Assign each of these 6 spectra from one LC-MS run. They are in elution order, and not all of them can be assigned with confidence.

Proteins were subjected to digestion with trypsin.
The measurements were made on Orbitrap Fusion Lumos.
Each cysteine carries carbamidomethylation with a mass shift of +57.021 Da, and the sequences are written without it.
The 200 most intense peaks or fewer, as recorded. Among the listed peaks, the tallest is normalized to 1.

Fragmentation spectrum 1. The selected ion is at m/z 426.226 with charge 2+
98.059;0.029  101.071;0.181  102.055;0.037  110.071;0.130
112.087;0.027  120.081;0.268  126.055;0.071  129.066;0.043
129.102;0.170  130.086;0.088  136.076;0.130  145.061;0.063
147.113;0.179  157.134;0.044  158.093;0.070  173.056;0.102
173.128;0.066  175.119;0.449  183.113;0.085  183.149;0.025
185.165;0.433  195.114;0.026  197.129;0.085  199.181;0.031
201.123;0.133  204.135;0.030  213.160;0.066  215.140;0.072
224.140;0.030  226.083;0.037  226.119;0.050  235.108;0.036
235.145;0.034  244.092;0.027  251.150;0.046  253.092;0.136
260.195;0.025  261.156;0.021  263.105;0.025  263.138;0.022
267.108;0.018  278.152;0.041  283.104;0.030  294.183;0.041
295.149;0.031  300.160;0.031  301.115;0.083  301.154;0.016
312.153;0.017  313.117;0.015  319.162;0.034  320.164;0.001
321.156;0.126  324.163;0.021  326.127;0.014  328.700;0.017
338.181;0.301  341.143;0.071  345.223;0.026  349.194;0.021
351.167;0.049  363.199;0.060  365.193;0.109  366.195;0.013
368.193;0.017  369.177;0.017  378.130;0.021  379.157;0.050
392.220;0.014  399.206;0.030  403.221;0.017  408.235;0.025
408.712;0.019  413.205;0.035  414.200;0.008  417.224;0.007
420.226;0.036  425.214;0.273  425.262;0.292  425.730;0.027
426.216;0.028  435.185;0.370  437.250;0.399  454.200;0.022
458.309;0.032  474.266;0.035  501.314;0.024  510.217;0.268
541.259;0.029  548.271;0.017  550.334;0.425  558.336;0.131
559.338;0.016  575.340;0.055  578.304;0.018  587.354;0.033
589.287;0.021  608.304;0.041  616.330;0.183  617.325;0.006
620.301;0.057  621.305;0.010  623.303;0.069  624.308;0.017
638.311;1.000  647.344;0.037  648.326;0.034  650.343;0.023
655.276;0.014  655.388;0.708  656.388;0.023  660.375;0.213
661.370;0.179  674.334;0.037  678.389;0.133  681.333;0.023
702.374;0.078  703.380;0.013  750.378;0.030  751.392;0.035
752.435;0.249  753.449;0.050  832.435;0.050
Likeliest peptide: DGQLYVR as its M+1 isotope
Conf.: fairly confident, 85%
Calculated mass: 849.4345 Da
Residues the ladder does not order: D1-G2, Y5-V6
Peak labels:
ion	m/z
Imm-Q	101.071
Imm-R-17	112.087
Imm-Y	136.076
a2	145.061
y1-17	158.093
b2	173.056
y1	175.119
b3-18	283.104
b3	301.115
b4	414.200
y3-17	420.226
y3	437.250
y4	550.334
y5-17	661.370
y5	678.389

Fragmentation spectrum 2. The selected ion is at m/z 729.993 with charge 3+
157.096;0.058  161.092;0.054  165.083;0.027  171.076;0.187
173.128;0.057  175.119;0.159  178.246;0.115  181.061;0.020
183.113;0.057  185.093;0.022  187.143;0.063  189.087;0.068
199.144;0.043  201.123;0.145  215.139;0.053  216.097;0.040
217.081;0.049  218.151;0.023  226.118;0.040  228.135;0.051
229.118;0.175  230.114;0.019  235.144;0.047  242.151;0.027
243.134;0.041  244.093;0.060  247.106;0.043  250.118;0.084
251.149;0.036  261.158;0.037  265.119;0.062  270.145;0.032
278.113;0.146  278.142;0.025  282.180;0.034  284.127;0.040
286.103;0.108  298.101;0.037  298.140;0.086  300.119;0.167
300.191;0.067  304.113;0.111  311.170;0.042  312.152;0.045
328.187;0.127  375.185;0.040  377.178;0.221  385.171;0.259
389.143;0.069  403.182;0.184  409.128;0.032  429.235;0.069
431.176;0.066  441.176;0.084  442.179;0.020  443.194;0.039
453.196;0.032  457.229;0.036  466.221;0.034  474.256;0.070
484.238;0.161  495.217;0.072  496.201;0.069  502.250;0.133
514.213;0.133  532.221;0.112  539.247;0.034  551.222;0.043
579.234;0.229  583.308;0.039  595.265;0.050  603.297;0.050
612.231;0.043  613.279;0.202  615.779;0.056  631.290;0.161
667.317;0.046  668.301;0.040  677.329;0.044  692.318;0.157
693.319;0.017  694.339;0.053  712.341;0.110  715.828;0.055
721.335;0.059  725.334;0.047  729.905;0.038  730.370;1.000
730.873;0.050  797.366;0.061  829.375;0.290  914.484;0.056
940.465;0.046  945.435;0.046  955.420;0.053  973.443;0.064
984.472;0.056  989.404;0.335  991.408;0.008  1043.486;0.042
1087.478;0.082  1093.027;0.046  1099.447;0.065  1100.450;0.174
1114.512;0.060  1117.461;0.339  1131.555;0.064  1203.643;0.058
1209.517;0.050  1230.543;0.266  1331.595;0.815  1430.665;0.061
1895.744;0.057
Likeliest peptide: SVEYN(+0.98)YVTLQCHLSDSDR as its M+1 isotope
Conf.: fairly confident, 90%
Calculated mass: 2185.9586 Da
Residues the ladder does not order: S1-N5, S14-D15, S16-D17
Peak labels:
ion	m/z
y1	175.119
b3-18	298.140
y3	377.178
int LSDS	403.182
y5	579.234
y10^2	615.779
y6	692.318
y6 13C	693.319
y12^2	715.828
y13^2	797.366
y7	829.375
y8	989.404
y9-18	1099.447
y9-17	1100.450
y9	1117.461
y10	1230.543
y11	1331.595
y12	1430.665

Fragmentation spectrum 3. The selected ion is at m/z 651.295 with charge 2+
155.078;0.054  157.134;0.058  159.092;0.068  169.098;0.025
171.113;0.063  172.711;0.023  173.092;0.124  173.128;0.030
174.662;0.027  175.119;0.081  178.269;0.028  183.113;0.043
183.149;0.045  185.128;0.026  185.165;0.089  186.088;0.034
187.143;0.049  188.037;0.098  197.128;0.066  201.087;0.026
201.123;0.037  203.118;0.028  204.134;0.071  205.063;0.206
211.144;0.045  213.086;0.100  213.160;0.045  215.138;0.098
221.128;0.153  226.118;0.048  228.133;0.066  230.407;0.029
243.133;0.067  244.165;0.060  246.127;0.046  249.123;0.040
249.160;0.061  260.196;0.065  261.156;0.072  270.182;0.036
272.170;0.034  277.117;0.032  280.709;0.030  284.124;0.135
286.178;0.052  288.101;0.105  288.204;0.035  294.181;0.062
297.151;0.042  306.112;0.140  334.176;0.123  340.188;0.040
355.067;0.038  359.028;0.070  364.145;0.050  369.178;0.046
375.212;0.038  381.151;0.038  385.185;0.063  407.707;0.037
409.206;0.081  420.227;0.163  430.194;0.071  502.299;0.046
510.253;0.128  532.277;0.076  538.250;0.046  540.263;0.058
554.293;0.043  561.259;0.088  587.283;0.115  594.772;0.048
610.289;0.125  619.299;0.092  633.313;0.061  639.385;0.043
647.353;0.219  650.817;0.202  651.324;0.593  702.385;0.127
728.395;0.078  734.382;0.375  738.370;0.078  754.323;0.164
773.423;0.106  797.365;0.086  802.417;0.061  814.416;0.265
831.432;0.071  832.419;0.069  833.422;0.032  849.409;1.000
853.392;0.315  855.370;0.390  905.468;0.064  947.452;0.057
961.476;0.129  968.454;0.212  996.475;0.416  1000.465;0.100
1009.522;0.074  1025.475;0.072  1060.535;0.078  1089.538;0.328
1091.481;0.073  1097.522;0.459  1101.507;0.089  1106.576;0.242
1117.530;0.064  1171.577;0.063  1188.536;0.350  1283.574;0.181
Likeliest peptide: GM(+15.99)TFN(+0.98)SGGLCIK
Conf.: confident, 99%
Calculated mass: 1300.5792 Da
Residues the ladder does not order: G1-M2, G7-L9, I11-K12
Peak labels:
ion	m/z
b2	205.063
int GGL	228.133
y2	260.196
b3-18	288.101
b3	306.112
y3	420.227
y10-18^2	540.263
p-64^2	619.299
y6	647.353
y7	734.382
y8	849.409
y9	996.475
b11-64	1091.481
y10	1097.522

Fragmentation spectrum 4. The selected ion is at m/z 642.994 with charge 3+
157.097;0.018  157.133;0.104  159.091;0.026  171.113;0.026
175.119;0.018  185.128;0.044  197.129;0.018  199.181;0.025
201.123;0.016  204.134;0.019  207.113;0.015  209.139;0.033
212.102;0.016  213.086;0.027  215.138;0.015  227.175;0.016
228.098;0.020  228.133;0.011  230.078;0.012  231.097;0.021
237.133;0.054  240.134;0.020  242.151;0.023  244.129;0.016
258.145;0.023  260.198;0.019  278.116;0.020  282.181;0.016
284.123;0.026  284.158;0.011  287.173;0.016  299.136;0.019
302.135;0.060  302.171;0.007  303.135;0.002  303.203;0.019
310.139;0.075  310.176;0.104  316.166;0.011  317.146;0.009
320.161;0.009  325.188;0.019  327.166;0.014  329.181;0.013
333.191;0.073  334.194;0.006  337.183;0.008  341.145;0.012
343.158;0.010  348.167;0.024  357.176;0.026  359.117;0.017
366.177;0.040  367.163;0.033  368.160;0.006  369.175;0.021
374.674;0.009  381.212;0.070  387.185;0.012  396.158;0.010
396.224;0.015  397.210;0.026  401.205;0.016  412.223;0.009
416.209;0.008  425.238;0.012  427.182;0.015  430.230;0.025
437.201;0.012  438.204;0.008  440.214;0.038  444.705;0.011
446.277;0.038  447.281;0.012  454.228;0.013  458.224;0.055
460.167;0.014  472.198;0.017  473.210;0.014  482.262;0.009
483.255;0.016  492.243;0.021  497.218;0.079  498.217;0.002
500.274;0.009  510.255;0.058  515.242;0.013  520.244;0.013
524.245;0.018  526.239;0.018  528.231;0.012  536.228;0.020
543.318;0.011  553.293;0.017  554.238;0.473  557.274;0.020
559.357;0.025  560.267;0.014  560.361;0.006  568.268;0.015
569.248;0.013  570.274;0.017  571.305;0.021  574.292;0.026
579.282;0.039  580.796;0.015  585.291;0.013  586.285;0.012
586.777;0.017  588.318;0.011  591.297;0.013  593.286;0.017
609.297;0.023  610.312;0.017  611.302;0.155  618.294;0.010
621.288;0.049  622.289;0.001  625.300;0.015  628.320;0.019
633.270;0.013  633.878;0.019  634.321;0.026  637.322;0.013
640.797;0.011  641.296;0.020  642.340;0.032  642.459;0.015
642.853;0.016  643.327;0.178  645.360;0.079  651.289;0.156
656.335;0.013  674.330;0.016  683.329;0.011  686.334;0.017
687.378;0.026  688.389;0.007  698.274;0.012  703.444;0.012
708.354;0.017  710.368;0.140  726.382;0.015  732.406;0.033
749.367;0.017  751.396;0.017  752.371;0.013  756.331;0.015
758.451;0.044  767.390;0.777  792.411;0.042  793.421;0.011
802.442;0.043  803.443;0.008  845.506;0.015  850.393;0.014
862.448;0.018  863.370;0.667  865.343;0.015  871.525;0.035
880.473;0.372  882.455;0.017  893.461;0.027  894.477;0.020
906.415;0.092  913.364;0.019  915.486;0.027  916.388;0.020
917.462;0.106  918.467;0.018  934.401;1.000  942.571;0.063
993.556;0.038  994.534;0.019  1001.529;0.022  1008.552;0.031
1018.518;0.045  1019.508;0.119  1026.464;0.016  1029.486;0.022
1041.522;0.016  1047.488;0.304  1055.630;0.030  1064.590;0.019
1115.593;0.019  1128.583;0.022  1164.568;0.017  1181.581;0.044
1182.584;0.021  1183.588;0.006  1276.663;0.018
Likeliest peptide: HVEMGPPDAILGVTEAYK
Conf.: confident, 99%
Calculated mass: 1925.9557 Da
Residues the ladder does not order: H1-V2, Y17-K18
Peak labels:
ion	m/z
int GV	157.097
int AI-28	157.133
int LG	171.113
int AI	185.128
int IL-28	199.181
int VT	201.123
a2	209.139
int PD	213.086
int IL	227.175
int TE	231.097
b2	237.133
int GVT-18	240.134
int GVT	258.145
int PDA	284.123
int TEA	302.135
int TEA 13C	303.135
int PPD	310.139
y2	310.176
b6-18^2	317.146
b3-18	348.167
b3	366.177
b7^2	374.674
y3	381.212
int GVTE	387.185
int PDAI	397.210
y4-18	492.243
b4	497.218
b4 13C	498.217
y4	510.255
b10-18^2	515.242
b10^2	524.245
a5	526.239
b5-18	536.228
b5	554.238
b11^2	580.796
y5-18	593.286
b12^2	609.297
y5	611.302
b6-18	633.270
p-17^3	637.322
b6	651.289
y13^2	687.378
y6	710.368
y7-18	749.367
y7	767.390
b8	863.370
y8	880.473
a9	906.415
b9-18	916.388
b9	934.401
y9	993.556
b10-18	1029.486
b10	1047.488
y10	1064.590
y12	1276.663

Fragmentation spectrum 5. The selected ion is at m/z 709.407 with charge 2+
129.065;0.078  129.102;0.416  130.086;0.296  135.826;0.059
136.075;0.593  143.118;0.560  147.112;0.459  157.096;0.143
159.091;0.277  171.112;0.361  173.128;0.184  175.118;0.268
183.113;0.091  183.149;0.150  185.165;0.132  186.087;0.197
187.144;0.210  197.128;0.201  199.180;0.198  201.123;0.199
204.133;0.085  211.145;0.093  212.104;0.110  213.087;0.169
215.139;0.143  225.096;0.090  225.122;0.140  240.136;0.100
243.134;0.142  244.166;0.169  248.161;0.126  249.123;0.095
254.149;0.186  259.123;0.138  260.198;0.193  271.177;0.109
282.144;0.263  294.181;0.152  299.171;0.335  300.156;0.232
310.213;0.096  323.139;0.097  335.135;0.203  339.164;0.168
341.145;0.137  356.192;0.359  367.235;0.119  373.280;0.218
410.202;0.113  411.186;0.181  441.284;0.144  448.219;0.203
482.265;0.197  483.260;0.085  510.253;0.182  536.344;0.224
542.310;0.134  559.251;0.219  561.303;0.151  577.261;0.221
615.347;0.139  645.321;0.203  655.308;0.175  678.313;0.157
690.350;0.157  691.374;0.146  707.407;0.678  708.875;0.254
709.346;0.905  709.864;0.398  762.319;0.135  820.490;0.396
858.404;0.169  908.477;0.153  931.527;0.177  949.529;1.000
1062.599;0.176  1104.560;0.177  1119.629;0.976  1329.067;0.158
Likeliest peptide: no confident match

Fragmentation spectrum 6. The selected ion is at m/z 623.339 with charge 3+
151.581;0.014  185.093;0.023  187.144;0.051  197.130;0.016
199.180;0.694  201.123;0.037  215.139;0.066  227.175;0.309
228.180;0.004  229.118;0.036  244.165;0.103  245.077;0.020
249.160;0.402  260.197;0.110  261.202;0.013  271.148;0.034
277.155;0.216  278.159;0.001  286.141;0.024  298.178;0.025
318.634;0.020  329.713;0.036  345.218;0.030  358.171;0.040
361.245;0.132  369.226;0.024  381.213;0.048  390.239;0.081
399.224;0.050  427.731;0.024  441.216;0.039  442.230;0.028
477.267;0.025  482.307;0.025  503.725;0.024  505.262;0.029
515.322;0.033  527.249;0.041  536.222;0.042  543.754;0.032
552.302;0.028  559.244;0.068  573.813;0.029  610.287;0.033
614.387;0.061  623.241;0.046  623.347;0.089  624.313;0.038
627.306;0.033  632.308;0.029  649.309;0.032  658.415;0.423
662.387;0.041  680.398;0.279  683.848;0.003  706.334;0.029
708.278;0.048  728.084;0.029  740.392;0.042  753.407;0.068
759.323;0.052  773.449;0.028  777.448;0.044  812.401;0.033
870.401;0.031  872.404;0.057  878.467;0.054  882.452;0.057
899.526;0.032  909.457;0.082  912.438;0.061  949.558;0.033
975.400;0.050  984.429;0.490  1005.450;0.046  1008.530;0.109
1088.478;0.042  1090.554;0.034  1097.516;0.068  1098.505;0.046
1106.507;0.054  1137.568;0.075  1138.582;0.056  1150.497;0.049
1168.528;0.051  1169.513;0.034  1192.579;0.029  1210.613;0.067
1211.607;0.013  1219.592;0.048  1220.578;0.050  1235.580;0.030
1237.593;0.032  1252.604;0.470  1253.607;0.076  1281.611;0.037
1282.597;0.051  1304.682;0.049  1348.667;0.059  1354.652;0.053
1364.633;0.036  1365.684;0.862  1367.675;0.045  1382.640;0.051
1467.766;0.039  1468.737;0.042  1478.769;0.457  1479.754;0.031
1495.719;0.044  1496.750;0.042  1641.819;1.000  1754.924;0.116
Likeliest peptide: LLYLLDEVNDPSITLK with a sodium ion in place of a proton (+21.982 Da) (unlocalised)
Conf.: fairly confident, 90%
Peak labels:
ion	m/z
int PS	185.093
int IT-28	187.144
int IT-18	197.130
a2	199.180
int SI	201.123
int IT	215.139
b2	227.175
b2 13C	228.180
int LD	229.118
int DE	245.077
int LY-28	249.160
y2	260.197
y2 13C	261.202
int LY	277.155
int LY 13C	278.159
int PSI	298.178
y6^2	329.713
y3	361.245
b3	390.239
int PSIT	399.224
y6	658.415
y8	909.457
y9	1008.530
y10	1137.568
b10-18	1192.579
b10	1210.613
b10 13C	1211.607
y11-17	1235.580
y11	1252.604
y11 13C	1253.607
y12-17	1348.667
y12	1365.684
y13	1478.769
y14	1641.819
y15	1754.924